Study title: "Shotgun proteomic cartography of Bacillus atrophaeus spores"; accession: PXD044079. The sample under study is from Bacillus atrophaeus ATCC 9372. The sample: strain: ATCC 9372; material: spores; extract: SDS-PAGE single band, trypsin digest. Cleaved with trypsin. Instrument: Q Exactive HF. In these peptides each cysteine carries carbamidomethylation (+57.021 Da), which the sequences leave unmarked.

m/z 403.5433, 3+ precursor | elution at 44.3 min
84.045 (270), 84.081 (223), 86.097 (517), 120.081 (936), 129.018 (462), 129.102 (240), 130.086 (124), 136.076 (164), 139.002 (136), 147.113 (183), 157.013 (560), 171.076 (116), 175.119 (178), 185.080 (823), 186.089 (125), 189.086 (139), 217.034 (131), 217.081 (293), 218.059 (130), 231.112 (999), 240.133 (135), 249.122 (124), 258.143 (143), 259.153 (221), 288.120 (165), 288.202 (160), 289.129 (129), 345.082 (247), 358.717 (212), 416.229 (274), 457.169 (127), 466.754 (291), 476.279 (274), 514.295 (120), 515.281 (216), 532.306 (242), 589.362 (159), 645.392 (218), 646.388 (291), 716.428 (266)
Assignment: EFTDALQKEK
P(correct): 99%
Modified residues: none
Share of listed intensity explained: 44%
Bond coverage: 6 of 9
Observed mass: 1207.608 Da
Peak labels: imm. E-18 = 84.05, imm. K-17 = 84.08, imm. L/I = 86.10, imm. F = 120.08, y1-18 = 129.10, y1-17 = 130.09, y1 = 147.11, a2 = 249.12, y2-18 = 258.14, TDA internal = 288.12, y6^2+ = 358.72, y7^2+ = 416.23, y8^2+ = 466.75, y4-18 = 514.30, y4-17 = 515.28, y4 = 532.31, y5 = 645.39, y6 = 716.43